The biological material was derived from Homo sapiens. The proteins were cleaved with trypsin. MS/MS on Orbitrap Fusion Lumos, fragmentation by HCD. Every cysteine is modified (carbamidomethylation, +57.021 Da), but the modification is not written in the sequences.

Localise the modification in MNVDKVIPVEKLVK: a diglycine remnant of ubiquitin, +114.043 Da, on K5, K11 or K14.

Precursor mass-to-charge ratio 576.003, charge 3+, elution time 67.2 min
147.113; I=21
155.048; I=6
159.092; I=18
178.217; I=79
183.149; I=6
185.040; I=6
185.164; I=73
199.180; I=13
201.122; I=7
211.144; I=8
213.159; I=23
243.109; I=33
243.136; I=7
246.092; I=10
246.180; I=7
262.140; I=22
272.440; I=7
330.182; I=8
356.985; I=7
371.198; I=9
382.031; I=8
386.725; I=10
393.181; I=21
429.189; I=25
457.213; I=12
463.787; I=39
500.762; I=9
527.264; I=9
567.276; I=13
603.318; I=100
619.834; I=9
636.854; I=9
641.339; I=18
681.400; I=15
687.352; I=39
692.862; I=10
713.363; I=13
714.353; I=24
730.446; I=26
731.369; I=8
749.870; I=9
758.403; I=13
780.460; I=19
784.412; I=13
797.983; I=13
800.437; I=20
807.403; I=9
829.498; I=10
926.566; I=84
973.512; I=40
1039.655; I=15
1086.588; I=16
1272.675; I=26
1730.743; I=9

Looking at y1 at 147.113 and y2 at 246.180, the match is with K11, not with K14. It is K11, and not K5, that fits y7^2 at 463.787, b6 at 687.352 and y7 at 926.566. The modification lies on K11, hence MNVDKVIPVEK[GG]LVK.

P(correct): 0.98
Peaks accounted for: y7 at 926.566 | y7^2 at 463.787 | b6 at 687.352 | y5 at 730.446 | y1 at 147.113 | b7 at 800.437 | internal PVEK[GG]LV at 780.460 | y8 at 1039.655 | y13^2 at 797.983 | b2 at 246.092 | y6 at 829.498 | y2 at 246.180